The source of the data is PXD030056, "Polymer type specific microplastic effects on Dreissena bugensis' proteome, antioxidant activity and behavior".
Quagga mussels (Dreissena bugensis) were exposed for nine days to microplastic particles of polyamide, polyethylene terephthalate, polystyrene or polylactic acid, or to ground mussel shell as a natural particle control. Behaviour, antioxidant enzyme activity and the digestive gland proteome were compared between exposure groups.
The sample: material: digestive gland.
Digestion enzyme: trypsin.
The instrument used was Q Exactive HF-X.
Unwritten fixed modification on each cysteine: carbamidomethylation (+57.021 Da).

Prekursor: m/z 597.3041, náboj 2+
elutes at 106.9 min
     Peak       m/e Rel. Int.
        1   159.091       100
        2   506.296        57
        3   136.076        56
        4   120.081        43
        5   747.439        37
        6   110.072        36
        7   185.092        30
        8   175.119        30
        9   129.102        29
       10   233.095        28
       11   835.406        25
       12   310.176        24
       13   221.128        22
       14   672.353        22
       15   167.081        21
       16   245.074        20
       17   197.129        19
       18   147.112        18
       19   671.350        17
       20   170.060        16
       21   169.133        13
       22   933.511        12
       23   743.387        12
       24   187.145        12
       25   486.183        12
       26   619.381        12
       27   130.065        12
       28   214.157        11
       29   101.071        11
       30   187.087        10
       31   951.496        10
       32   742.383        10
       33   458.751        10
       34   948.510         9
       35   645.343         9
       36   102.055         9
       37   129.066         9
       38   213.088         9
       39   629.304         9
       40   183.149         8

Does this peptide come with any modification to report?
None to report.

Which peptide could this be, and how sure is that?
{"EMWGALPVYK": 0.99}

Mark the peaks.
y1 at 147.112, y2 at 310.176, y4 at 506.296, y5 at 619.381, y7 at 747.439, y8 at 933.511, y1-H2O at 129.102, y8-NH3^2+ at 458.751, b4-H2O at 486.183, a1 at 102.055, a2 at 233.095, int. GA-CO at 101.071, int. GA at 129.066, int. PV-CO at 169.133, int. PV at 197.129, Imm-Y at 136.076, Imm-W at 159.091